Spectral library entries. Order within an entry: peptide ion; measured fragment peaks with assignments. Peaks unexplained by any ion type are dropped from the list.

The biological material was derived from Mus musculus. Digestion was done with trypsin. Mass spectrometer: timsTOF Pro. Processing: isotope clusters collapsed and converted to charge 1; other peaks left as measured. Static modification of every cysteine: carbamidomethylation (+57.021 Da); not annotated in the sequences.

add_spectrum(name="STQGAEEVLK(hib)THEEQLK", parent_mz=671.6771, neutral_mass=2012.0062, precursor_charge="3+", m_z=[257.124,299.136,317.146,374.167,392.207,427.190,445.206,497.197,574.247,606.338,884.447,1098.582,1129.572,1211.662,1439.782,1568.818,1639.852,1696.874,1806.927,1824.931,1925.984], I=[2,3,1,6,3,5,8,2,3,3,5,9,2,3,12,26,11,100,11,47,13], ion=["internal QGA","b3-H2O","b3","b4","y6(2+)","b5-H2O","b5","internal THEE","b6","y9(2+)","y7","y8","b10","y9","y11","y12","y13","y14","y15-H2O","y15","y16"])
Estimated probability: 90%

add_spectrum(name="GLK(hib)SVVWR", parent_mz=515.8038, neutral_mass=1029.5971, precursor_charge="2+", m_z=[344.167,361.199,385.240,421.745,454.266,460.267,553.333,559.335,571.343,646.366,652.408,670.410,860.496,973.581,1030.604], I=[1,7,18,2,4,11,11,17,3,100,3,4,61,6,78], ion=["y2-NH3","y2","b3","y6-H2O(2+)","b4-H2O","y3","b5-H2O","y4","b5","y5","b6-H2O","b6","y6","y7","parent"])
Estimated probability: 90%